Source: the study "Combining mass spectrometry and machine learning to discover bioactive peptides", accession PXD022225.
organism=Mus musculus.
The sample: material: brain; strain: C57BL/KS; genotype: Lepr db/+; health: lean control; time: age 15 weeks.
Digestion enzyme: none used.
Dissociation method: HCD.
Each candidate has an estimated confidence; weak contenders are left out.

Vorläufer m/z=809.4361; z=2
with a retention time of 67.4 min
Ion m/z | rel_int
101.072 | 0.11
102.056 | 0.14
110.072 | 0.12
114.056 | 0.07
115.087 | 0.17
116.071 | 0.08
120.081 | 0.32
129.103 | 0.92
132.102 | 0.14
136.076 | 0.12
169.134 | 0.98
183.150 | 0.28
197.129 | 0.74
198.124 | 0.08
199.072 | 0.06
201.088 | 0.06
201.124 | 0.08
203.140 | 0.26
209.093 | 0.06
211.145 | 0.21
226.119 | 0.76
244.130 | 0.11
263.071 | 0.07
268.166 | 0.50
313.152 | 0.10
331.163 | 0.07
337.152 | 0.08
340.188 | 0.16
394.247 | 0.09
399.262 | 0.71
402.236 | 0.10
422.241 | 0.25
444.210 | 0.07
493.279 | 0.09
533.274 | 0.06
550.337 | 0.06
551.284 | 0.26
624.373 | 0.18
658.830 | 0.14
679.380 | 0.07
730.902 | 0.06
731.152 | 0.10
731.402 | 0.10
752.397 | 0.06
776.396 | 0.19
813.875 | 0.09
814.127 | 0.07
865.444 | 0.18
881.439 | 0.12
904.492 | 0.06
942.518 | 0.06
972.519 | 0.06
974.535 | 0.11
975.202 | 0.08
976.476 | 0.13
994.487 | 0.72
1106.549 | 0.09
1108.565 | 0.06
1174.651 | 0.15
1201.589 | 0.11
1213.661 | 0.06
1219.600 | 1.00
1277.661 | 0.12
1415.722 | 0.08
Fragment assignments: 101.07 [immonium Q], 102.06 [immonium E], 114.06 [b1], 132.10 [y1], 201.09 [b2], 203.14 [y2], 268.17 [int(PGL)], 313.15 [int(SDK-18)], 331.16 [int(SDK)], 340.19 [int(LEP)], 399.26 [y4], 422.24 [int(PQPV)], 444.21 [b4], 493.28 [int(PQPVA)], 551.28 [int(PGPGLE)], 624.37 [y6], 658.83 [b13^2+], 865.44 [b9], 976.48 [b10-18], 994.49 [b10], 1174.65 [y12], 1201.59 [b12-18], 1219.60 [b12], 1415.72 [b14]
Candidates, best first:
- [+42.0106]-ASDKPGPGLEPQPVAL (very high)
Modifications: acetylation on the N-terminus
Formula: C72H116N18O24
Monoisotopic mass: 1616.8410 Da
Precursor error: +10.3 ppm
Species: Mus musculus
Neutral mass: 1616.858 Da